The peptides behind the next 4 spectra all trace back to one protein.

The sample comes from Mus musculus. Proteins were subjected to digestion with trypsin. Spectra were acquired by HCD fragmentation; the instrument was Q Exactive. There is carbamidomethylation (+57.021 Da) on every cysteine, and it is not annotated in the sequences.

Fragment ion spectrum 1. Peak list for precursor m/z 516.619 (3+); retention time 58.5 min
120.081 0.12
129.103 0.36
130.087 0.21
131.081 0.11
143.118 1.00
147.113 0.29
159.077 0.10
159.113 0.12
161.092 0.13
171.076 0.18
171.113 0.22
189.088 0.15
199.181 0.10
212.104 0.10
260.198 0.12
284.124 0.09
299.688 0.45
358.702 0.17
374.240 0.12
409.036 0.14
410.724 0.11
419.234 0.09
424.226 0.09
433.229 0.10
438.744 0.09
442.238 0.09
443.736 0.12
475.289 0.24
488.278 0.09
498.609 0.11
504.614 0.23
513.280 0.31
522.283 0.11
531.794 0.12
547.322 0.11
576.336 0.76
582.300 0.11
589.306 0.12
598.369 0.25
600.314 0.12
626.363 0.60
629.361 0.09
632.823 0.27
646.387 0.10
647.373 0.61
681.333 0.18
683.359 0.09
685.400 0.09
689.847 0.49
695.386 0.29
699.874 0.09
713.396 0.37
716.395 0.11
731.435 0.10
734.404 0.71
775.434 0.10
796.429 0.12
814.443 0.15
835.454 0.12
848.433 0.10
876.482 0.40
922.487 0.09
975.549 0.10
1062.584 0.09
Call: IARDGLSTSATTNLK (very high)
Fragment matches:
ion	m/z
y5	576.336
y7	734.404
y6	647.373
b6	626.363
b7	713.396
y1-18	129.103
b5	513.280
y1	147.113
b7-18	695.386
a6	598.369
y4	475.289
y1-17	130.087
ST-18 internal	171.076
y7-18(2+)	358.702
ST internal	189.088
b8	814.443
ST-28 internal	161.092
b8-18	796.429
y3	374.240
y8	835.454
y2	260.198
y7-18	716.395
SA-28 internal	131.081
SA internal	159.077
y9	922.487
y6-18	629.361
a7	685.400
b9-18(2+)	442.238
Probably mixed in: GLNSDSVTEETLRK [z=3] - b2 171.113, y5 646.387, y6 775.434, y7 876.482, y8 975.549, y9 1062.584

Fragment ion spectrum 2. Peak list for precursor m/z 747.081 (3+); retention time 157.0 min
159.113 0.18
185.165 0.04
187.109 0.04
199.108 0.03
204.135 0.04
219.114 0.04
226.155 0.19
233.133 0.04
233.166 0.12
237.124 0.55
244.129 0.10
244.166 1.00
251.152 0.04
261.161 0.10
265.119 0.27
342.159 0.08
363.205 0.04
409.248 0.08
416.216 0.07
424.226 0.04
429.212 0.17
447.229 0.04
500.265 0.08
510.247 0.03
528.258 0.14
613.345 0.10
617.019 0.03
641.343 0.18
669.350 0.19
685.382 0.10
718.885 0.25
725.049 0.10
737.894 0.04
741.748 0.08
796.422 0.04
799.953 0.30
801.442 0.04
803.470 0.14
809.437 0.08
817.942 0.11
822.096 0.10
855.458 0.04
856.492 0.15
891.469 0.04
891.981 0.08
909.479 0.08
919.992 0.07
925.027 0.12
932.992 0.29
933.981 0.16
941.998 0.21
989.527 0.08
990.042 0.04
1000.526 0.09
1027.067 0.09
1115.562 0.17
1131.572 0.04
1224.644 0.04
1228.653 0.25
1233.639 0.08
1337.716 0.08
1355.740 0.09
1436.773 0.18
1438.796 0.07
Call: SVGFHLPSREVQVPTFTIPK (very high)
Fragment matches:
ion	m/z
y2	244.166
y14(2+)	799.953
b17-18(2+)	932.992
b13(2+)	718.885
b17(2+)	941.998
y2-18	226.155
b12(2+)	669.350
b13	1436.773
a2	159.113
b6	641.343
y15(2+)	856.492
b5	528.258
y7	803.470
y16(2+)	925.027
b15(2+)	817.942
a6	613.345
b3	244.129
y18(2+)	1027.067
b15-17(2+)	809.437
a5	500.265
GFH internal	342.159
b12	1337.716
b18-18(2+)	989.527
HL internal	251.152
PTFT internal	447.229
b2	187.109
b16(2+)	891.469
b5-18	510.247
PT internal	199.108

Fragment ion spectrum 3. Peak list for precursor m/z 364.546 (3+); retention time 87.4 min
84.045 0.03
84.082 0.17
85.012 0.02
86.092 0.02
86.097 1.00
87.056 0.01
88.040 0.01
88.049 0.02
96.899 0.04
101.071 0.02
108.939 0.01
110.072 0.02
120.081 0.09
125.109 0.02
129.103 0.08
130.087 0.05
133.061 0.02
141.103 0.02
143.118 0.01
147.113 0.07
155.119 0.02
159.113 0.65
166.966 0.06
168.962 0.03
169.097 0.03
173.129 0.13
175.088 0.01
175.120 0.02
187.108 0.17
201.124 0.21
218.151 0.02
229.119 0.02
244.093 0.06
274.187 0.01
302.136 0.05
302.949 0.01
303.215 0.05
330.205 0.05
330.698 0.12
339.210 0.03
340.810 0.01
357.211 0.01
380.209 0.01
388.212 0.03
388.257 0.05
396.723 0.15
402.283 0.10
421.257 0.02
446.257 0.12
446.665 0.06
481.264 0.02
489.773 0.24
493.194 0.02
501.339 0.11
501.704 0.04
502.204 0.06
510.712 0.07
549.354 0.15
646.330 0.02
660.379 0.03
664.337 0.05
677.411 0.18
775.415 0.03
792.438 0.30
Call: LSVDQFVRK (very high)
Fragment matches:
ion	m/z
immonium L/I	86.097
SV-28 internal	159.113
y6	792.438
y8(2+)	489.773
b2	201.124
y5	677.411
immonium K-17	84.082
SV internal	187.108
y4	549.354
y6(2+)	396.723
a2	173.129
y7(2+)	446.257
y5-17(2+)	330.698
y3	402.283
immonium F	120.081
y1-18	129.103
y1	147.113
DQ internal	244.093
y2	303.215
SVD internal	302.136
y1-17	130.087
y6-17(2+)	388.212
immonium Q-17	84.045
y5-17	660.379
SV-18 internal	169.097
y6-17	775.415
y5(2+)	339.210
immonium Q	101.071
y8-17(2+)	481.264
immonium D	88.040

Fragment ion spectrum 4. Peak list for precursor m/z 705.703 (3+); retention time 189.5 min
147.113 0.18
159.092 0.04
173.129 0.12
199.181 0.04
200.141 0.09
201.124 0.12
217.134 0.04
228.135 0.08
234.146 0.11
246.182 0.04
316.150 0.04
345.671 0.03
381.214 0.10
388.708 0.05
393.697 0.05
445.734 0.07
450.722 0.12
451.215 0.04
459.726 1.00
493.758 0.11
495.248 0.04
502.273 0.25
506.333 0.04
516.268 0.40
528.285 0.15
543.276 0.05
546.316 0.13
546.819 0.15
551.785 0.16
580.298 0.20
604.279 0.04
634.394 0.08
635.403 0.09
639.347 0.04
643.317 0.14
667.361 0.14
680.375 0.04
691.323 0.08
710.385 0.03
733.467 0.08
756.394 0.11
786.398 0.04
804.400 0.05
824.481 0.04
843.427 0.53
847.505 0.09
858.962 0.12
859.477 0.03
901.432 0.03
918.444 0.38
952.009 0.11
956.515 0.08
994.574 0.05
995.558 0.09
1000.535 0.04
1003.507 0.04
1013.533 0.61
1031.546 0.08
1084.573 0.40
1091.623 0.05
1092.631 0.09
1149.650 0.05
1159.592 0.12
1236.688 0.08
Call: LDHTHSLNIAGLSLDFFSK (very high)
Fragment matches:
ion	m/z
b8(2+)	459.726
y9	1013.533
y7	843.427
b9(2+)	516.268
y10	1084.573
b8	918.444
b11(2+)	580.298
y1	147.113
b10(2+)	551.785
y4	528.285
y5	643.317
a2	201.124
b8-18(2+)	450.722
b11	1159.592
y6	756.394
y2	234.146
y3	381.214
LN-28 internal	200.141
LN internal	228.135
y8	956.515
b6	691.323
b7	804.400
b7-18(2+)	393.697
b10-17(2+)	543.276
b8-17(2+)	451.215
b7-18	786.398
b5	604.279
SLD internal	316.150
b8-17	901.432

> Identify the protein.
Apolipoprotein B-100 (Apob, E9Q414).